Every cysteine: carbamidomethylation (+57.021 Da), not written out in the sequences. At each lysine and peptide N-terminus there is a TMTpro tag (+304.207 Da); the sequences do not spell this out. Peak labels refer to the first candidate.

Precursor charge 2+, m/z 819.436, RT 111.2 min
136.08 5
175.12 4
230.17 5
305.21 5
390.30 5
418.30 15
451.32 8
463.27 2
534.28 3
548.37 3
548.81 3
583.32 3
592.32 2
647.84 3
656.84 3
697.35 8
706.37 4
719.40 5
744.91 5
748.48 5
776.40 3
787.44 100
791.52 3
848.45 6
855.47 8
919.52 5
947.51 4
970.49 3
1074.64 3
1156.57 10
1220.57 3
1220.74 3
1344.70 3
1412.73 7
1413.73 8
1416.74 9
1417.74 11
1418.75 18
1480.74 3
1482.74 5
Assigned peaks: y1 +R = 175.12, y10 = 1220.57, b1 +L = 418.30, b3 +WD = 719.40, b4 +E = 848.45, b5 +V = 947.51, y8-CH4SO = 855.47, y9-CH4SO = 970.49, y10-CH4SO = 1156.57, a1 = 390.30, a5 = 919.52, parent-CH4SO++ = 787.44, whole tag = 305.21
Assignment: LWDEVM(ox)QAVAR (strong, 90%)
Formula: C66[13C]7H117N17[15N]2O21S
Monoisotopic mass: 1636.8568 Da
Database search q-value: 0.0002
Species: Homo sapiens
Precursor neutral mass: 1636.857 Da
Residues whose order the peaks leave open: W2-D3, M6-A10

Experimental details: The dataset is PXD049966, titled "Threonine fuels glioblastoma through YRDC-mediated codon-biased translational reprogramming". The sample comes from Homo sapiens. Experimental condition: strain: GSC456; material: glioblastoma stem cells; health: glioblastoma; fraction: 04. The peptides come from proteins digested with trypsin. Setup: Orbitrap Fusion Lumos, HCD.